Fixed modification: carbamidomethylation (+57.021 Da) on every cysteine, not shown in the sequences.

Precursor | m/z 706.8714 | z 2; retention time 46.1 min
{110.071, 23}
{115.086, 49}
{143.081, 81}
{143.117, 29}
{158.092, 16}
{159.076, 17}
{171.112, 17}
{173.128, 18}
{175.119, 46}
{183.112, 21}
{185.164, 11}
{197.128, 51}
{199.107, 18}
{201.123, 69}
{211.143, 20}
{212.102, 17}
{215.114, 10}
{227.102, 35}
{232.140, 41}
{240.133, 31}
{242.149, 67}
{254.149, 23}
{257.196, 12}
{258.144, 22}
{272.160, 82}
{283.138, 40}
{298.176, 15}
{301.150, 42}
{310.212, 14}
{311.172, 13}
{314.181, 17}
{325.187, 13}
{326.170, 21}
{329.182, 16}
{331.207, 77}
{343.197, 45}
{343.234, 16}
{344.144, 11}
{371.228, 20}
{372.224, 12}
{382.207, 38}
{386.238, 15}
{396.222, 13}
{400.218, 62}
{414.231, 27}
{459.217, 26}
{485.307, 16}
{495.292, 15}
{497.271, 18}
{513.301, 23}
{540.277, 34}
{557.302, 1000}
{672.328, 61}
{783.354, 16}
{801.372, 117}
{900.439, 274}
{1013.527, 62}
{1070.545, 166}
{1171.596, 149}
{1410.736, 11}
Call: AAVTGIVEDPEVGR
Confidence in the match: almost certain
Other contenders: none
Mods: none | Chemical formula: C60H101N17O22 | Monoisotopic mass: 1411.7307 Da | Precursor error: -1.7 ppm | Backbone bonds with an ion: 11 of 13 | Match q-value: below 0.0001 | From protein: Polyribonucleotide nucleotidyltransferase (pnp, A0AA87NT67) | Residues: 608-621 | Residues whose order the peaks leave open: P10-E11
Marked peaks:
175.12,y1
232.14,y2
331.21,y3
557.30,y5
672.33,y6
801.37,y7
900.44,y8
1013.53,y9
1070.55,y10
1171.60,y11
143.08,b2
242.15,b3
343.20,b4
400.22,b5
513.30,b6
158.09,y1-NH3
215.11,y2-NH3
314.18,y3-NH3
540.28,y5-NH3
783.35,y7-H2O
325.19,b4-H2O
382.21,b5-H2O
495.29,b6-H2O
115.09,a2
372.22,a5
485.31,a6
143.12,internal AV-CO
159.08,internal TG
171.11,internal AV
173.13,internal VT-CO
183.11,internal VT-H2O
199.11,internal PE-CO
201.12,internal VT
227.10,internal PE
240.13,internal VTG-H2O
254.15,internal AVT-H2O
258.14,internal VTG
272.16,internal AVT
326.17,internal PEV
329.18,internal AVTG
344.14,internal VED
371.23,internal VTGI

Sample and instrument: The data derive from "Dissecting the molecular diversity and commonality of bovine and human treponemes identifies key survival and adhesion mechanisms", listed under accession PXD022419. Conditions of this sample: material: cell pellet. Enzymatic digestion was performed using trypsin. The data come from Q Exactive.